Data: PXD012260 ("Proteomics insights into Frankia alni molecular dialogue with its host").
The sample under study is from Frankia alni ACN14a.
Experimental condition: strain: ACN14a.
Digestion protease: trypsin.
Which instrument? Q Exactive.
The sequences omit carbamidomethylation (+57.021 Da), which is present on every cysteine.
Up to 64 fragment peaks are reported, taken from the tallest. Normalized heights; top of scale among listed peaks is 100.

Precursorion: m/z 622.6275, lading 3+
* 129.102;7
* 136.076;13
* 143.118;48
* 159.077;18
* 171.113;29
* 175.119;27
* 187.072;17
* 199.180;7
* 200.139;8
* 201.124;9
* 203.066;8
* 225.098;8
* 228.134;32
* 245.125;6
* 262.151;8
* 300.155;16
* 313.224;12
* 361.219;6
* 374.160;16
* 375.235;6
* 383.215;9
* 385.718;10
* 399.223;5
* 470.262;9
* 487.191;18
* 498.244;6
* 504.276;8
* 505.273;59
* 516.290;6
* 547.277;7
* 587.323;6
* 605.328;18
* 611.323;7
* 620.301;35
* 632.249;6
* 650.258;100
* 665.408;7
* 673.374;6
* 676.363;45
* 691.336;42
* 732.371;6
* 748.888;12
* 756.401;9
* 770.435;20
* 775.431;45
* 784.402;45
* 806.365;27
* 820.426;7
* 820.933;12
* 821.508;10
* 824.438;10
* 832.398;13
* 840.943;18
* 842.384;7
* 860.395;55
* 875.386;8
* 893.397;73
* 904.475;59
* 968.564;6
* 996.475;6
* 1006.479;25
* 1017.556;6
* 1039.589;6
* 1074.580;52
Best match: HSFDYPLLSDADGSVSR, 99%
PTMs: none; Monoisotopic mass: 1864.8592 Da; Mass error: +0.8 ppm; Source protein: thioredoxin-dependent peroxiredoxin (bcp, Q0RHE5); Location: 96-112; Neutral mass: 1864.861 Da; Order taken from the database: H1-S2, F3-D4, G13-S14
Explained peaks:
* 129.102;7 "unknown"
* 136.076;13 "immonium Y"
* 143.118;48 "unknown"
* 159.077;18 "int. DA-CO"
* 171.113;29 "unknown"
* 175.119;27 "y1"
* 187.072;17 "int. DA"
* 199.180;7 "unknown"
* 200.139;8 "unknown"
* 201.124;9 "int. LS"
* 203.066;8 "int. SD"
* 225.098;8 "b2"
* 228.134;32 "unknown"
* 245.125;6 "y2-NH3"
* 262.151;8 "y2"
* 300.155;16 "unknown"
* 313.224;12 "unknown"
* 361.219;6 "y3"
* 374.160;16 "b6²⁺"
* 375.235;6 "unknown"
* 383.215;9 "unknown"
* 385.718;10 "unknown"
* 399.223;5 "unknown"
* 470.262;9 "unknown"
* 487.191;18 "b4"
* 498.244;6 "unknown"
* 504.276;8 "unknown"
* 505.273;59 "y5"
* 516.290;6 "unknown"
* 547.277;7 "unknown"
* 587.323;6 "unknown"
* 605.328;18 "unknown"
* 611.323;7 "unknown"
* 620.301;35 "y6"
* 632.249;6 "b5-H2O"
* 650.258;100 "b5"
* 665.408;7 "unknown"
* 673.374;6 "unknown"
* 676.363;45 "unknown"
* 691.336;42 "y7"
* 732.371;6 "unknown"
* 748.888;12 "unknown"
* 756.401;9 "unknown"
* 770.435;20 "unknown"
* 775.431;45 "unknown"
* 784.402;45 "unknown"
* 806.365;27 "y8"
* 820.426;7 "unknown"
* 820.933;12 "unknown"
* 821.508;10 "unknown"
* 824.438;10 "unknown"
* 832.398;13 "a7"
* 840.943;18 "unknown"
* 842.384;7 "b7-H2O"
* 860.395;55 "b7"
* 875.386;8 "y9-H2O"
* 893.397;73 "y9"
* 904.475;59 "unknown"
* 968.564;6 "unknown"
* 996.475;6 "unknown"
* 1006.479;25 "y10"
* 1017.556;6 "unknown"
* 1039.589;6 "unknown"
* 1074.580;52 "unknown"